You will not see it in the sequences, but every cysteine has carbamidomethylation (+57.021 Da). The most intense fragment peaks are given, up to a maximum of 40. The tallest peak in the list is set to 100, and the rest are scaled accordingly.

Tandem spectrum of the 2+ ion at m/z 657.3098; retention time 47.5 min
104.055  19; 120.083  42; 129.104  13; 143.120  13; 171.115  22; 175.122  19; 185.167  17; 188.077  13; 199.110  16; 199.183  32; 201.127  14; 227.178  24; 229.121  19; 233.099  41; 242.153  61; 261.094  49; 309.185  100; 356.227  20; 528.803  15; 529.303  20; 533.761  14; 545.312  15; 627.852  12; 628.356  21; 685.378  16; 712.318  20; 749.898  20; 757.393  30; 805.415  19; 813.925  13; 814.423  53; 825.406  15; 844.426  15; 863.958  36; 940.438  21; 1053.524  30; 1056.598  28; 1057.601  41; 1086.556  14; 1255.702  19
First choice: MELDLYDETGK - 90%
PTMs: none
Molecular formula: C56H88N12O22S
Theoretical neutral mass: 1312.5857 Da
Error: +14.7 ppm
Matched intensity: 20%
Bond coverage: 4 of 10
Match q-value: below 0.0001
Taxon: Carnobacterium divergens
Measured neutral mass: 1312.605 Da
Order not fixed by the main ion series: M1-E2, Y6-K11
Fragment matches: immonium M 104.055; y1-18 129.104; a2 233.099; b2 261.094; y6 712.318; y7 825.406; y8 940.438; y9 1053.524

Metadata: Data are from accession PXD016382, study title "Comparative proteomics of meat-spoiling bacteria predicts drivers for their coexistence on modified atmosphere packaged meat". Sample conditions: material: bacterial cells; medium: meat simulation medium; time: exponential growth phase. The sample was digested using trypsin. These are HCD spectra acquired on Q Exactive HF-X.